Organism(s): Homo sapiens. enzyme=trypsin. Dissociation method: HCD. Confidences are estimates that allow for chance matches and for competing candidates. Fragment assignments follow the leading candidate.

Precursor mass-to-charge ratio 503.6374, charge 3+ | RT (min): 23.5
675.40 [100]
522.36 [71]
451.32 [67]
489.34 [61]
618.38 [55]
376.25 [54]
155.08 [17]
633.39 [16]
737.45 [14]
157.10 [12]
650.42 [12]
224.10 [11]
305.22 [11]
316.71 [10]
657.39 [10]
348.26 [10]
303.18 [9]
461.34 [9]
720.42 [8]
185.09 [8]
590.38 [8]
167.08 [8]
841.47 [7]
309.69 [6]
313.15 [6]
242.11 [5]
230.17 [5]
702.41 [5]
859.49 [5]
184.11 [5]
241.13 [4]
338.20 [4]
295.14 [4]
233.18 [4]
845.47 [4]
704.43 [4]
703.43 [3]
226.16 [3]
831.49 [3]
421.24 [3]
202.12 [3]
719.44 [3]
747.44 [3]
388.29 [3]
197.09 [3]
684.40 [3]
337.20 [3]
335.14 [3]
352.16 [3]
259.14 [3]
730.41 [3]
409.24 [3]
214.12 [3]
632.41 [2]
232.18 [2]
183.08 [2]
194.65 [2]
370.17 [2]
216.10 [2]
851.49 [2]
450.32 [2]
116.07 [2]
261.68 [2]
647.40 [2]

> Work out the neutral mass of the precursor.
In daltons, 1507.890, from (m/z − 1.00728) × 3.

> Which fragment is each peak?
451.32: y1; 226.16: y1^2; 522.36: y2; 261.68: y2^2; 650.42: y3; 737.45: y4; 376.25: b1; 489.34: b2; 618.38: b3; 675.40: b4; 859.49: b6; 632.41: y3-H2O; 633.39: y3-NH3; 719.44: y4-H2O; 720.42: y4-NH3; 409.24: y5-NH3^2; 657.39: b4-H2O; 841.47: b6-H2O; 348.26: a1; 461.34: a2; 590.38: a3; 647.40: a4; 831.49: a6; 155.08: internal GP; 157.10: internal PS-CO; 167.08: internal PS-H2O; 185.09: internal PS; 216.10: internal SQ; 224.10: internal GPS-H2O; 242.11: internal GPS; 295.14: internal PSQ-H2O; 313.15: internal PSQ; 370.17: internal GPSQ; 305.22: intact tag

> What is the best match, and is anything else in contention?
(+304.21)-AIEGPSQAK(+304.21) (99%)

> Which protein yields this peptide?
Filamin-B (FLNB, O75369), residues 585 to 593.

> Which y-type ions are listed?
y1, y2, y3 and y4.

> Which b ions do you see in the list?
b1, b2, b3, b4 and b6.